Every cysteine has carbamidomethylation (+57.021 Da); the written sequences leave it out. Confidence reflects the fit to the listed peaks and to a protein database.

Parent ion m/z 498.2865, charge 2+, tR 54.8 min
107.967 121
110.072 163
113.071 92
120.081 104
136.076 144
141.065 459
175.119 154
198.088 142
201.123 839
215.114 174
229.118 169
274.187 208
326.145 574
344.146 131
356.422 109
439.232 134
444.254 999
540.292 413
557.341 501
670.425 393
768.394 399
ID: (+26.02)-GGGQIIPTAR
Estimated probability: 90%
Other contenders: none in contention
PTMs: an acetaldehyde adduct on the N-terminus
Explained intensity: 54%
Cleavages seen: 6 of 9
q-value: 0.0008
Neutral mass: 994.558 Da
Fragment ions: a2 = 113.071; b2 = 141.065; y1 = 175.119; b3 = 198.088; b4 = 326.145; b5 = 439.232; y4 = 444.254; y5 = 557.341; y6 = 670.425

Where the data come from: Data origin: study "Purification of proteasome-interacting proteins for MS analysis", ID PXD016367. This one is from Homo sapiens. The sample: strain: HCT116; material: cells; treatment: formaldehyde cross-linking 0.2%; extract: anti-FLAG pull-down, FLAG peptide elution. enzyme=trypsin. Instrument: Q Exactive, HCD.